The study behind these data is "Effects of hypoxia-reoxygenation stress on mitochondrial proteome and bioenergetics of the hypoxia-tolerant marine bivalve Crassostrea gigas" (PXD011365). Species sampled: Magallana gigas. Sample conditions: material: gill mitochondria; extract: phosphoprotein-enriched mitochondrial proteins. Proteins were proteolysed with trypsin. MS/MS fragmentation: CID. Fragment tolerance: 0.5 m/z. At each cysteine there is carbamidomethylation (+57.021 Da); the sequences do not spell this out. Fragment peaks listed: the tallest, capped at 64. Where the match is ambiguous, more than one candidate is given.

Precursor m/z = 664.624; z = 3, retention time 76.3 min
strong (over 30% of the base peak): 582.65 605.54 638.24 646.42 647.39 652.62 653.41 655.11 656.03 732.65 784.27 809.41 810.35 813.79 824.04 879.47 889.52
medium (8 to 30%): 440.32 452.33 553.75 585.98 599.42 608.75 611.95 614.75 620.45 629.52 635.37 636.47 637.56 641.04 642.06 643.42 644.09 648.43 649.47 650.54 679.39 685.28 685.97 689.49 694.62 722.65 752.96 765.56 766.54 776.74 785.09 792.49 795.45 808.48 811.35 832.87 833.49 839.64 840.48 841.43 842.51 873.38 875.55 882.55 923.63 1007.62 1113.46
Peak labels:
m/z 879.47: y8
m/z 694.62: y12^2
m/z 832.87: y15^2 +GGY
m/z 882.55: y16^2 +V
m/z 1113.46: b10
m/z 766.54: b14^2
m/z 605.54: b11^2 or b6
Proposed sequence: DLVGGYSCTCPTGYQGTR
Chance of being right: 90%
Mods: only the fixed ones; Formula: C82H126N24O30S2; Explained intensity: 9%; Observed mass: 1990.850 Da; Order taken from the database: D1-L2, G4-Y6, S7-C10, P11-Y14, Q15-R18